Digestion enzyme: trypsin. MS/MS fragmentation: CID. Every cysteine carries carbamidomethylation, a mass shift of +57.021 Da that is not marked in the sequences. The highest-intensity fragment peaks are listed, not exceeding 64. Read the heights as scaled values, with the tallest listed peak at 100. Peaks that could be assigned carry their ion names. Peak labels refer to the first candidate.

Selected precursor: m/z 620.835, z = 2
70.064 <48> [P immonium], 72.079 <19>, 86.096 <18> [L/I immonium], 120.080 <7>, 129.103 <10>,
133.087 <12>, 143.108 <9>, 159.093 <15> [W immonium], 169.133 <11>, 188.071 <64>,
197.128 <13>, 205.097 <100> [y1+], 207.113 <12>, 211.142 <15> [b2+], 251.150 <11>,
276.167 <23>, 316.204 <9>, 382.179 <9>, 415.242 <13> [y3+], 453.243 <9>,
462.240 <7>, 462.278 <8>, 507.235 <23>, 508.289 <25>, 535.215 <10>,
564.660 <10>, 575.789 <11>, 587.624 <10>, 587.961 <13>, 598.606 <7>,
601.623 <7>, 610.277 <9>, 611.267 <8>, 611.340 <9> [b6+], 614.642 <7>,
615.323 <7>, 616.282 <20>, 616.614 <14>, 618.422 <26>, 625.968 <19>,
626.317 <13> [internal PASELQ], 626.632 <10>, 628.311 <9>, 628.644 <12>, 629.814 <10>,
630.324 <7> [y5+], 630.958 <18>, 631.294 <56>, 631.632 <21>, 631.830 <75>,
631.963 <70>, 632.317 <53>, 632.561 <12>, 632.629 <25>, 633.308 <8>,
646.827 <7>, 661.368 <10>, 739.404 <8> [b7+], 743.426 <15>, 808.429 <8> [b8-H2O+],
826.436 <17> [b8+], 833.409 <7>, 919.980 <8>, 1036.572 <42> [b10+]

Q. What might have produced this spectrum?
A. IPASELQSPIW, probability 98%

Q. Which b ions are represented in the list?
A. b2, b6, b7, b8 and b10.

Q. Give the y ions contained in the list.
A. y1, y3 and y5.